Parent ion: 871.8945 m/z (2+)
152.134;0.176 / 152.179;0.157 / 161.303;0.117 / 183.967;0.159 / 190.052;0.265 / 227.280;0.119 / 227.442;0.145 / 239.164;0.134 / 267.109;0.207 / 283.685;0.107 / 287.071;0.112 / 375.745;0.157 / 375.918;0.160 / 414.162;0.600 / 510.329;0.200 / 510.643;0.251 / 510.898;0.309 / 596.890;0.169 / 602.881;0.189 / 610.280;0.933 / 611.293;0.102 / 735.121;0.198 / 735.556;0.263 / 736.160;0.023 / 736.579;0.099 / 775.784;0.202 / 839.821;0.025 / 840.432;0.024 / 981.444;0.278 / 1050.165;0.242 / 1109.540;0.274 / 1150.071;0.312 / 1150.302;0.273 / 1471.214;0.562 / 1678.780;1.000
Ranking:
* (ac)-M(ox)DSELKEEIPVHEE, 0.90
Calculated monoisotopic mass: 1741.7716 Da
Precursor error: +1.6 ppm
Matched intensity: 29%
Bond coverage: 5 of 13
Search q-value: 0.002
Order taken from the database: D2-L5, E7-I9, P10-V11, H12-E14
Annotation: 610.28 y5, 414.16 y3, 981.44 y8, 1109.54 y9, 190.05 b1, 287.07 b2-H2O

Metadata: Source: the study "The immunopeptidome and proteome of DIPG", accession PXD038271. The sample was taken from Homo sapiens. Conditions of this sample: strain: SU-DIPG38; material: cultured cells; health: diffuse intrinsic pontine glioma; medium: tumor stem medium; extract: HLA-A2 peptide pull-down (BB7.2); method: Q Exactive Plus, nanoLC-MS/MS DDA. Peptides analyzed as is, no protease digest.